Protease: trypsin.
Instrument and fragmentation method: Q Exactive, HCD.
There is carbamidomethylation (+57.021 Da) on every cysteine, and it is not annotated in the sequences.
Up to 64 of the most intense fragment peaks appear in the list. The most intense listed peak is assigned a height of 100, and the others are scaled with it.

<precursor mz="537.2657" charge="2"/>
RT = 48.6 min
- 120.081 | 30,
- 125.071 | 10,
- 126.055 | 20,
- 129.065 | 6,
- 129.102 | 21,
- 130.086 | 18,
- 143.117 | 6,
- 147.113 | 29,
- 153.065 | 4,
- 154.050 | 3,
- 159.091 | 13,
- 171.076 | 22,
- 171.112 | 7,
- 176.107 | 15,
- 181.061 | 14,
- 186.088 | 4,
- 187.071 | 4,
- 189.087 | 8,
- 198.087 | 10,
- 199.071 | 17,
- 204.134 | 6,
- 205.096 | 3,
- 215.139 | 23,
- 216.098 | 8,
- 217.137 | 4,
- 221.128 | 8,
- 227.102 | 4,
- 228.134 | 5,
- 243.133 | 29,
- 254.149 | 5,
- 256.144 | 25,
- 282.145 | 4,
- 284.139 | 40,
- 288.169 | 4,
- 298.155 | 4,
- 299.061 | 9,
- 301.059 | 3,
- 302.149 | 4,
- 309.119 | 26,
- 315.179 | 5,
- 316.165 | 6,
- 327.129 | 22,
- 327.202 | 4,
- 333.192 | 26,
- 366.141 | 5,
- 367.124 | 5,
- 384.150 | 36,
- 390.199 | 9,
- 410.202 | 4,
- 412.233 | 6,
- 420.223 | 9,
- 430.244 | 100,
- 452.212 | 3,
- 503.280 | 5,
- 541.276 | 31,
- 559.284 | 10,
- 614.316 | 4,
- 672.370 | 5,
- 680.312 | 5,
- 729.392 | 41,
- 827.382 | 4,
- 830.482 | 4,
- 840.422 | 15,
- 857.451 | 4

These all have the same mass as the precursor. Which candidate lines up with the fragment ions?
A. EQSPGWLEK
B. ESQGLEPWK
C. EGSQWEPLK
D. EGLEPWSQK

B (ESQGLEPWK).

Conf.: 0.99
Annotated peaks: y1 = 147.11 | y2 = 333.19 | y3 = 430.24 | y4 = 559.28 | y5 = 672.37 | y6 = 729.39 | y7 = 857.45 | y1-18 = 129.10 | y1-17 = 130.09 | y2-18 = 315.18 | y2-17 = 316.17 | y3-18 = 412.23 | y4-18 = 541.28 | y7-17 = 840.42 | y7-18(2+) = 420.22 | b2-18 = 199.07 | b3-18 = 327.13 | b4-18 = 384.15 | a2 = 189.09 | internal GL-28 = 143.12 | internal GL = 171.11 | internal QG = 186.09 | internal SQ-18 = 198.09 | internal LE-28 = 215.14 | internal SQ = 216.10 | internal EP = 227.10 | internal LE = 243.13 | internal PW-28 = 256.14 | internal PW = 284.14 | imm W = 159.09